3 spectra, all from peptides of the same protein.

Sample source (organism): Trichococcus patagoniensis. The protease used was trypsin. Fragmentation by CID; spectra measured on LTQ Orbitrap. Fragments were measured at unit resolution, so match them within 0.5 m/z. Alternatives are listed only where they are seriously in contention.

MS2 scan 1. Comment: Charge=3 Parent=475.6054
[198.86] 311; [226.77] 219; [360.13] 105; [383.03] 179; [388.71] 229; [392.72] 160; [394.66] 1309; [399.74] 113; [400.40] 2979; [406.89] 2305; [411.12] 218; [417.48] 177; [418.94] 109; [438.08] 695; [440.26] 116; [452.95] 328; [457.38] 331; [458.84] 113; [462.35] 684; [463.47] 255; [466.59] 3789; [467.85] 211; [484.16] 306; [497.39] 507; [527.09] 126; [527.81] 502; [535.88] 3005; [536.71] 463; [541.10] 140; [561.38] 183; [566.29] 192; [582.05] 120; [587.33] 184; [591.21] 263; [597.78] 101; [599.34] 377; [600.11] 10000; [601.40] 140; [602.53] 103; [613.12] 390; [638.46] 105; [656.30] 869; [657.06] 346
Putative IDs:
#1 LIKEEPQQQRR 0.99
Fragment assignments: {"394.66": "y9-NH3(3+) or y9-H2O(3+)", "400.40": "y9(3+)", "406.89": "y6(2+)", "484.16": "b4", "535.88": "y8(2+)", "600.11": "y9(2+)", "613.12": "b5", "656.30": "y10(2+)"}

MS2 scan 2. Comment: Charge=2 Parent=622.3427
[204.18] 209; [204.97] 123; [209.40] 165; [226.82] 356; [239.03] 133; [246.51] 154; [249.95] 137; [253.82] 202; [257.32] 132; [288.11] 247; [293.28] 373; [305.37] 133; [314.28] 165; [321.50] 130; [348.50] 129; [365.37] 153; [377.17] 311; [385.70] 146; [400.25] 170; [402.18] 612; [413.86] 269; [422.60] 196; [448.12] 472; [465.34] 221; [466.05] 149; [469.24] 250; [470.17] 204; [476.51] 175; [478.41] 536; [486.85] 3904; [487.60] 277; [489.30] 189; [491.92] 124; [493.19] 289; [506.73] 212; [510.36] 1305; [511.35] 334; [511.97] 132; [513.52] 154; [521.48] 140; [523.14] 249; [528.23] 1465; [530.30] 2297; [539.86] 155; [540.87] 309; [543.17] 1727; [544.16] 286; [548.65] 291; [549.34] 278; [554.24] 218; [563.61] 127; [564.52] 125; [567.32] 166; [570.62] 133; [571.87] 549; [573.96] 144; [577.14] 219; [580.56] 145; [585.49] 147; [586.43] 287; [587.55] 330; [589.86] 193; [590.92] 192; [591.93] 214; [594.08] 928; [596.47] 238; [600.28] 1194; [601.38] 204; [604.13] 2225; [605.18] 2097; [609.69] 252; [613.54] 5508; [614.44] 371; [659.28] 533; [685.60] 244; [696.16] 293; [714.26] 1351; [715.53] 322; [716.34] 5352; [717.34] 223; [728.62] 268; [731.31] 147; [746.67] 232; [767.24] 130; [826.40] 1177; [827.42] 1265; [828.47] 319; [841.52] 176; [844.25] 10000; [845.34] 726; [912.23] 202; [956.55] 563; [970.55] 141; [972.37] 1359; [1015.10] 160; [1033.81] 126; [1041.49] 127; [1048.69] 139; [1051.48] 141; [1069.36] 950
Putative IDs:
#1 TGIKQGEQNIR 0.99
Fragment assignments: {"288.11": "y2", "402.18": "y3", "486.85": "y8(2+)", "510.36": "b5-H2O", "528.23": "b5", "530.30": "y4", "543.17": "y9(2+)", "613.54": "prec-H2O(2+)", "659.28": "y5", "696.16": "b7-H2O", "714.26": "b7", "716.34": "y6", "717.34": "y6 iso1", "826.40": "y7-H2O", "827.42": "y7-NH3", "828.47": "y7-NH3 iso1", "844.25": "y7", "845.34": "y7 iso1", "956.55": "b9", "972.37": "y8", "1069.36": "b10"}

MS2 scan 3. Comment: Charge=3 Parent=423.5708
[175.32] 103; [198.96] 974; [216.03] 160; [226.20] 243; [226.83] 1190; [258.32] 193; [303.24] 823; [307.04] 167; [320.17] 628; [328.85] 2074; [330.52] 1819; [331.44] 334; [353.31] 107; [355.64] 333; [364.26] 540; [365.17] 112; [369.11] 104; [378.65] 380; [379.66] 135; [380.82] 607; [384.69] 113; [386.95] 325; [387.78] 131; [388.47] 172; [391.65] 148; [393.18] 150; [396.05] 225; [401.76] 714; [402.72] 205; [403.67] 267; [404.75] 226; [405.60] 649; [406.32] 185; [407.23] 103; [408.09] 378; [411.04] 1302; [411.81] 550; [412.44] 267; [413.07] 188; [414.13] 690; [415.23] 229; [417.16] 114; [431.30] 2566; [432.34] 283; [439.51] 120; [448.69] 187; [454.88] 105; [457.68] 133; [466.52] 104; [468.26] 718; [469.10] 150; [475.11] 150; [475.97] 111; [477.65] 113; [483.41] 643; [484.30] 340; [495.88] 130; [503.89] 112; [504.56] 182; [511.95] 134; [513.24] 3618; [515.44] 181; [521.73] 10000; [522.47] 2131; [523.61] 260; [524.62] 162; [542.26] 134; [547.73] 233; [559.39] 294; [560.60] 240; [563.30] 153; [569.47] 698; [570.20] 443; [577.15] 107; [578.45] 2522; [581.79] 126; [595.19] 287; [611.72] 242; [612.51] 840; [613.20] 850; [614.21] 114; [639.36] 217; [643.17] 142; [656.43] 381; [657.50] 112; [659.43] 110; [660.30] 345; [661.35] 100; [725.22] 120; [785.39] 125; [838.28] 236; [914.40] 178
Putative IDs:
#1 LIKEEPQQQR 0.99
Fragment assignments: {"303.24": "y2", "328.85": "y5(2+)", "411.04": "b7-H2O(2+)", "431.30": "y3", "432.34": "y3 iso1", "513.24": "y8-H2O(2+) or y8-NH3(2+)", "521.73": "y8(2+)", "559.39": "y4", "578.45": "y9(2+)", "639.36": "y5-NH3", "656.43": "y5", "657.50": "y5 iso1"}

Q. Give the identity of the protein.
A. Endonuclease MutS2 (mutS2, A0A2T5IKL5).

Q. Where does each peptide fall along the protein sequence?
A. TGIKQGEQNIR (159-169), LIKEEPQQQR (686-695), LIKEEPQQQRR (686-696).

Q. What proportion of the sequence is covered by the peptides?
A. The coverage comes to 22 of 791 residues, or 3%.